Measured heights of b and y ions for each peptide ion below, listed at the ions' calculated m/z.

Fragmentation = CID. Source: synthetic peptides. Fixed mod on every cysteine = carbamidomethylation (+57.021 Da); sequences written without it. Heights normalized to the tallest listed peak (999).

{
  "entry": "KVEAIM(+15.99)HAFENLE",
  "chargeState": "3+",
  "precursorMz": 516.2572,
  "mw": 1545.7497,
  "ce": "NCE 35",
  "productMz": [148.060, 179.110, 228.171, 261.145, 271.171, 344.689, 357.213, 375.187, 413.218, 428.250, 448.737, 503.719, 522.271, 541.334, 560.261, 586.792, 595.779, 643.814, 651.298, 660.300, 688.370, 700.356, 709.835, 722.336, 825.429, 859.394, 896.466, 1006.430, 1043.534, 1172.577, 1190.551],
  "relInt": [34, 1, 4, 26, 1, 2, 5, 5, 7, 8, 16, 4, 35, 4, 1, 51, 12, 413, 12, 7, 4, 999, 13, 1, 1, 1, 1, 1, 1, 1, 1],
  "ann": ["y1+", "b3++", "b2+", "y2+", "b5++", "b6++", "b3+", "y3+", "b7++", "b4+", "b8++", "y8++", "b9++", "b5+", "y9++", "b10++", "y10++", "b11++", "y5+", "y11++", "b6+", "b12++", "y12++", "y6+", "b7+", "y7+", "b8+", "y8+", "b9+", "b10+", "y10+"]
}

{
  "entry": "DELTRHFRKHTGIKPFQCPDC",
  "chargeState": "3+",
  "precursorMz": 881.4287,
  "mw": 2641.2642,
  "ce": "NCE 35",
  "productMz": [294.075, 308.158, 358.161, 391.128, 450.222, 459.209, 526.220, 528.273, 551.159, 582.762, 592.320, 611.273, 615.310, 679.217, 711.373, 730.326, 739.884, 794.374, 796.426, 826.286, 860.474, 872.424, 899.437, 909.000, 923.339, 945.959, 982.534, 1014.488, 1046.564, 1051.434, 1055.538, 1092.539, 1126.579, 1143.063, 1164.518, 1175.105, 1183.633, 1199.605, 1221.539, 1232.619, 1264.126, 1320.692, 1322.587, 1421.740, 1459.646, 1478.761, 1587.741, 1591.845],
  "relInt": [22, 2, 3, 153, 3, 4, 4, 36, 113, 6, 103, 9, 32, 19, 22, 28, 78, 52, 218, 33, 999, 79, 17, 23, 210, 14, 166, 56, 433, 87, 30, 10, 119, 17, 12, 8, 8, 6, 17, 50, 6, 3, 17, 1, 16, 3, 7, 1],
  "ann": ["y2+", "b5++", "b3+", "y3+", "b7++", "b4+", "y8++", "b8++", "y4+", "y9++", "b9++", "y10++", "b5+", "y5+", "b11++", "y12++", "b12++", "y13++", "b13++", "y6+", "b14++", "y14++", "b7+", "b15++", "y7+", "y15++", "b16++", "y16++", "b17++", "y8+", "b8+", "y17++", "b18++", "y18++", "y9+", "b19++", "b9+", "y19++", "y10+", "b20++", "y20++", "b10+", "y11+", "b11+", "y12+", "b12+", "y13+", "b13+"]
}

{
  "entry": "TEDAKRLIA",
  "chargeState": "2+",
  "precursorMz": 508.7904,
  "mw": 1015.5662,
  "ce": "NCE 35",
  "productMz": [203.139, 231.098, 273.132, 300.713, 316.223, 336.232, 346.124, 351.182, 393.745, 407.725, 417.162, 458.267, 464.267, 472.324, 545.257, 600.419, 671.456, 701.358, 786.483, 814.442, 915.526, 927.526],
  "relInt": [368, 344, 1, 21, 14, 255, 285, 23, 999, 103, 79, 179, 957, 256, 8, 230, 356, 58, 612, 79, 8, 10],
  "ann": ["y2+", "b2+", "b5++", "y5++", "y3+", "y6++", "b3+", "b6++", "y7++", "b7++", "b4+", "y8++", "b8++", "y4+", "b5+", "y5+", "y6+", "b6+", "y7+", "b7+", "y8+", "b8+"]
}

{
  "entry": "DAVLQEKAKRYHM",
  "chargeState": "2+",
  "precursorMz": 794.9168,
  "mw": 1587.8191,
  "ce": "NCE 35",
  "productMz": [286.140, 287.117, 392.714, 399.224, 403.211, 428.232, 450.181, 467.258, 492.280, 527.282, 531.779, 570.330, 595.809, 606.282, 651.862, 652.351, 656.325, 701.885, 720.391, 734.377, 737.403, 784.420, 805.414, 855.457, 933.509, 983.552, 1062.551, 1139.653, 1190.610, 1302.716, 1303.694, 1402.762, 1439.775],
  "relInt": [86, 59, 2, 44, 1, 3, 66, 8, 5, 18, 14, 23, 43, 283, 41, 290, 105, 117, 999, 186, 511, 42, 248, 106, 301, 84, 215, 158, 147, 116, 106, 2, 1],
  "ann": ["b3+", "y2+", "b7++", "b4+", "y6++", "b8++", "y3+", "y7++", "b9++", "b5+", "y8++", "b10++", "y9++", "y4+", "b11++", "y10++", "b6+", "y11++", "b12++", "y5+", "y12++", "b7+", "y6+", "b8+", "y7+", "b9+", "y8+", "b10+", "y9+", "b11+", "y10+", "y11+", "b12+"]
}

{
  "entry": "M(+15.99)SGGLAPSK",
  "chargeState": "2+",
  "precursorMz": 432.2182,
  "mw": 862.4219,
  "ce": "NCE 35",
  "productMz": [147.113, 201.621, 234.145, 235.075, 258.163, 292.096, 315.184, 331.198, 349.118, 358.701, 402.235, 462.202, 515.319, 533.239, 572.340, 629.362, 630.292, 716.394, 717.324],
  "relInt": [35, 13, 54, 387, 38, 86, 17, 999, 83, 23, 736, 146, 396, 326, 259, 847, 308, 187, 103],
  "ann": ["y1+", "y4++", "y2+", "b2+", "y5++", "b3+", "y7++", "y3+", "b4+", "y8++", "y4+", "b5+", "y5+", "b6+", "y6+", "y7+", "b7+", "y8+", "b8+"]
}

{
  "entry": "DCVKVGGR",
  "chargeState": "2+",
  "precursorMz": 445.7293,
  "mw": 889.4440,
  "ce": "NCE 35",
  "productMz": [175.119, 232.140, 252.118, 258.666, 276.065, 289.162, 301.652, 308.200, 330.163, 375.133, 388.216, 388.230, 503.228, 516.325, 602.297, 615.394, 659.318, 716.340, 775.424],
  "relInt": [55, 33, 6, 38, 171, 155, 14, 49, 18, 90, 999, 999, 27, 389, 71, 204, 10, 23, 4],
  "ann": ["y1+", "y2+", "b4++", "y5++", "b2+", "y3+", "b5++", "y6++", "b6++", "b3+", "y7++", "y4+", "b4+", "y5+", "b5+", "y6+", "b6+", "b7+", "y7+"]
}